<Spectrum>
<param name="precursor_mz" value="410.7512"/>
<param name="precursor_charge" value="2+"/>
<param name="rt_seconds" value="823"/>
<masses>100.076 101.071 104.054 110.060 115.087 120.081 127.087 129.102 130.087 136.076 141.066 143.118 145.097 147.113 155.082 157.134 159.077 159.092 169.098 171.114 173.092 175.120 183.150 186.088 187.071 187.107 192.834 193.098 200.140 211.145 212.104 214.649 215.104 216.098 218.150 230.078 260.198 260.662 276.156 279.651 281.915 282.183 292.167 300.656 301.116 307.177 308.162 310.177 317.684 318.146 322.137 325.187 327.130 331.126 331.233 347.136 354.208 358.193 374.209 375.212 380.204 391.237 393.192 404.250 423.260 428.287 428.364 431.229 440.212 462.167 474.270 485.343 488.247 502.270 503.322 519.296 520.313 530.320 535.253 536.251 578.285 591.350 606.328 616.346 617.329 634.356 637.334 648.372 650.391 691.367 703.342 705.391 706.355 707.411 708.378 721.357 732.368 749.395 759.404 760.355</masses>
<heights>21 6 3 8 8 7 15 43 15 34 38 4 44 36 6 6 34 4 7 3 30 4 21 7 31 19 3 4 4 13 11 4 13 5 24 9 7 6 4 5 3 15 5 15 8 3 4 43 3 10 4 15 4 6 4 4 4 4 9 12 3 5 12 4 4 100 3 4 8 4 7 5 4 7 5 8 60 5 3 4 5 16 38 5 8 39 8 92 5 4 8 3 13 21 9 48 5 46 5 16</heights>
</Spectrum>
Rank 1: LGFVKEK - 90%
PTMs: none; Precursor mass error: +2.9 ppm; Intensity explained: 11%; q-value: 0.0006; From protein: GTP cyclohydrolase (Celly_2723, F0RAH7); Position in protein: 161-167; Precursor neutral mass: 819.488 Da
Peak assignments:
120.081	immonium F
129.102	y1-H2O
130.087	y1-NH3
143.118	a2
147.113	y1
171.114	b2
276.156	y2
354.208	y6 2+
404.250	y3
503.322	y4
650.391	y5
707.411	y6
Likely also present: VDSGAMLK (2+), giving b2 215.104, y2 260.198, y3 391.237, y5 519.296, y6 606.328, y7 721.357

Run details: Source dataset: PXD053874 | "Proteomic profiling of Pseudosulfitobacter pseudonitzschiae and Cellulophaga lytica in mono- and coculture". Species listed for the study: Cellulophaga lytica and Pseudosulfitobacter pseudonitzschiae. The sample: material: cells from agar colonies; medium: RMAR agar (1.2% agar). Proteins were digested with trypsin. Fragmentation was carried out by HCD, with Orbitrap Exploris 480 as the instrument.